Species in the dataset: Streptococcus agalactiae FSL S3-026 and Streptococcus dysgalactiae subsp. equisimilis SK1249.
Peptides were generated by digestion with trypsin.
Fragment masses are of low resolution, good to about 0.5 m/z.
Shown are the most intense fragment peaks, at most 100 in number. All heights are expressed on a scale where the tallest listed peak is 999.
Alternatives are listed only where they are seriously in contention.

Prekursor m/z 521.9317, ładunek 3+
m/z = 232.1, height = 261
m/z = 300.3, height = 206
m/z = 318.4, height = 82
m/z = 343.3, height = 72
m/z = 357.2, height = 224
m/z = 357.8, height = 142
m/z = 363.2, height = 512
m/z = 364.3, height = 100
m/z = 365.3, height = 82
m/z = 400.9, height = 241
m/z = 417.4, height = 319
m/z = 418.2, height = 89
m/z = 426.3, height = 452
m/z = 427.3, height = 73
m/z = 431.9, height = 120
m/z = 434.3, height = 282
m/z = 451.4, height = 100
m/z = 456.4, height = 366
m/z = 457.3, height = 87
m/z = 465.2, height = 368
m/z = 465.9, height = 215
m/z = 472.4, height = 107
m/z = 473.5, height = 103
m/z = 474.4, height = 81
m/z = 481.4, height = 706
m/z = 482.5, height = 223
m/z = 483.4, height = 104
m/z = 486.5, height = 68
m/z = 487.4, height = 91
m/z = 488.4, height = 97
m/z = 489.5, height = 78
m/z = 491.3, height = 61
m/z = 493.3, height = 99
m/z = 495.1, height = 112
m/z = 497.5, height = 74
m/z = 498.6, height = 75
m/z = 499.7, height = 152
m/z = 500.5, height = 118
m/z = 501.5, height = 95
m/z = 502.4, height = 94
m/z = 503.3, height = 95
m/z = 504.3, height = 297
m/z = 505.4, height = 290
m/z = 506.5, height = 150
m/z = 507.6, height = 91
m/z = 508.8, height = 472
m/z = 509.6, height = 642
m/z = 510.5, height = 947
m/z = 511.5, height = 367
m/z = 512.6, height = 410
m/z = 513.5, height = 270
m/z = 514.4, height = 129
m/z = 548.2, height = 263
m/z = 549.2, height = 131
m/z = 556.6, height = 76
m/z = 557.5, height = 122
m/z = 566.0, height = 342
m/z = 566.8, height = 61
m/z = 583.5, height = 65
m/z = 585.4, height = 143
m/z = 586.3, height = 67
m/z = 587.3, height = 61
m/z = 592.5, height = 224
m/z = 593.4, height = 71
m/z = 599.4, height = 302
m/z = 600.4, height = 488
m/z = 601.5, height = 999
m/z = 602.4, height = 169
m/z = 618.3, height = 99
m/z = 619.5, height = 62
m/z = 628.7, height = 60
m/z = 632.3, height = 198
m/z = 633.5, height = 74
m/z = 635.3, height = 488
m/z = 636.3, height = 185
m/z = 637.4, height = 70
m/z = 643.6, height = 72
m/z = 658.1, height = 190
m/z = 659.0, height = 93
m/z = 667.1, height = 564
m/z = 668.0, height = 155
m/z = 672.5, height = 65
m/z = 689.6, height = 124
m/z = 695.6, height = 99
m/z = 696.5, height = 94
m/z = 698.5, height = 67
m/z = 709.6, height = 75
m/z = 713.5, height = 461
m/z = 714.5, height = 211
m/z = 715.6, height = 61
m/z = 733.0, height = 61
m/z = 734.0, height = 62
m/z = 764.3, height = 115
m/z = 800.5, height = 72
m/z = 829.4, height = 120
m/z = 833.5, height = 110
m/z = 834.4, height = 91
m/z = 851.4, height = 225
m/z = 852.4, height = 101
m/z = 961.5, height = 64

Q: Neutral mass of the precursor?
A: It is 1562.773 Da, since (m/z − 1.00728) × 3 gives that value.

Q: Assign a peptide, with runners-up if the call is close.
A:
1. KDGSVLISESNAMGR | almost certain, 99%

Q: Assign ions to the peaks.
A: 232.1 y2, 318.4 y6^2, 357.2 b7^2, 363.2 y3, 364.3 y3 isotope, 400.9 b8^2, 426.3 y8^2, 434.3 y4, 456.4 b9-H2O^2, 465.2 b9^2, 508.8 b10^2, 548.2 y5, 566.0 b11^2, 600.4 b6, 601.5 b12^2, 618.3 y6-NH3, 632.3 y12^2, 635.3 y6, 636.3 y6 isotope, 667.1 b13^2, 695.6 b14^2, 713.5 b7, 714.5 b7 isotope, 764.3 y7, 800.5 b8, 851.4 y8, 852.4 y8 isotope

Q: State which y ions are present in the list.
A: y2, y3, y4, y5, y6, y7, y8 and y12.